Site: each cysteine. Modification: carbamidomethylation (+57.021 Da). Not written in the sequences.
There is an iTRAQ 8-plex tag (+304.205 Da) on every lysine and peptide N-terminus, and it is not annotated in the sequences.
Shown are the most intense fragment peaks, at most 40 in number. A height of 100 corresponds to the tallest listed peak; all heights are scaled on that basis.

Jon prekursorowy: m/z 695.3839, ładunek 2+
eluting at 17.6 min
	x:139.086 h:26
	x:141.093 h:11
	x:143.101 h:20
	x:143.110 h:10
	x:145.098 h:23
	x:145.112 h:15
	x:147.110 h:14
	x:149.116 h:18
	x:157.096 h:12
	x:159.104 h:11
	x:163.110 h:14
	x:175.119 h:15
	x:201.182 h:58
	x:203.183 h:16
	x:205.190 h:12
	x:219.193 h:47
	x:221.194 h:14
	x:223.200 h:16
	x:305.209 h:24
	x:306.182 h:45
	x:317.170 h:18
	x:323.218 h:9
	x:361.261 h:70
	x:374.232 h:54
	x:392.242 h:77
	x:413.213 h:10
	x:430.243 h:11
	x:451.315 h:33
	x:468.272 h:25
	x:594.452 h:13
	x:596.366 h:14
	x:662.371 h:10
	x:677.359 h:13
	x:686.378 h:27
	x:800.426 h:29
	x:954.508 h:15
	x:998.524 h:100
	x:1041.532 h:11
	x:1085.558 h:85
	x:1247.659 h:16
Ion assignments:
ion	m/z
y1 +R	175.119
y4 +PTG	430.243
y8	800.426
y10 +PT	998.524
b1 +S	392.242
y4-NH3	413.213
prec-H2O(2+)	686.378
What it could be: {"SPTPATTPTGR": "good, 90%"}
Modifications: only the fixed ones
Monoisotopic mass: 1388.7566 Da
Precursor mass error: -2.4 ppm
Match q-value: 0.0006
Species: Penaeus vannamei
Precursor neutral mass: 1388.753 Da

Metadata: Species: Penaeus vannamei. Protease for the digest: trypsin. The mass spectrometer used for acquisition was Q Exactive HF.